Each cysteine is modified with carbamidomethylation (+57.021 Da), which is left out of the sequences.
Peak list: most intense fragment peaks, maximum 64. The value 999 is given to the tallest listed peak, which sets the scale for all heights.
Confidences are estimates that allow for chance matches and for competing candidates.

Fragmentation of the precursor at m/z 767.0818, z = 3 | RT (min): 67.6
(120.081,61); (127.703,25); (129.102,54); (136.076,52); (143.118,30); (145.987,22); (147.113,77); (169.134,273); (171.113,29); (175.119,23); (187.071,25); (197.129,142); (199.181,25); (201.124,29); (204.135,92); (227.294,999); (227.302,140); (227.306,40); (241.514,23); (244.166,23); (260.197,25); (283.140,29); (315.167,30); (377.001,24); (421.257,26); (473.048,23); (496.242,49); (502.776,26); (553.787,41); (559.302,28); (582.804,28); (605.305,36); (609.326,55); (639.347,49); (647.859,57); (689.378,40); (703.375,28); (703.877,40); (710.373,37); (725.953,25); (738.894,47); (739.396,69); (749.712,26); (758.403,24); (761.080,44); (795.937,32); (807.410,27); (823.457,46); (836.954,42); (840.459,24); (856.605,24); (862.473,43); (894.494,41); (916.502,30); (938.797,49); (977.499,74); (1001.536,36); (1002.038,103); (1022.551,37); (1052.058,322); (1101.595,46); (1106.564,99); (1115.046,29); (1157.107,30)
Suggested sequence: PVTGNLRPEEALQALTIYEGK
Assignment confidence: near certain, 99%
Formula: C102H167N27O33
Monoisotopic mass: 2298.2220 Da
Explained intensity: 42%
Bond coverage: 12 of 20
Protein: Cytoplasmic dynein 1 heavy chain 1 (DYNC1H1, Q14204)
Position in protein: 1266-1286
Neutral mass: 2298.224 Da
Order not shown by the fragments: G4-A11, Y18-E19
Matched peaks:
y1	147.113
y2	204.135
y4	496.242
y5	609.326
y6	710.373
y7	823.457
y8	894.494
y9	1022.551
y18++	1001.536
y19++	1052.058
y20++	1101.595
b2	197.129
b11++	582.804
b12++	639.347
b13++	703.375
b14++	738.894
y1-H2O	129.102
y3-H2O	315.167
y9-H2O++	502.776
b16-H2O++	836.954
a2	169.134
p-H2O+++	761.080
immonium Y	136.076
b13++ isotope	703.877
b14++ isotope	739.396

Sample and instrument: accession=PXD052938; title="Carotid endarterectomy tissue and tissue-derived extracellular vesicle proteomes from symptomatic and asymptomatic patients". The sample analysed here came from Homo sapiens. Cleaved with trypsin. Note that the data were acquired on Orbitrap Exploris 480 with HCD fragmentation.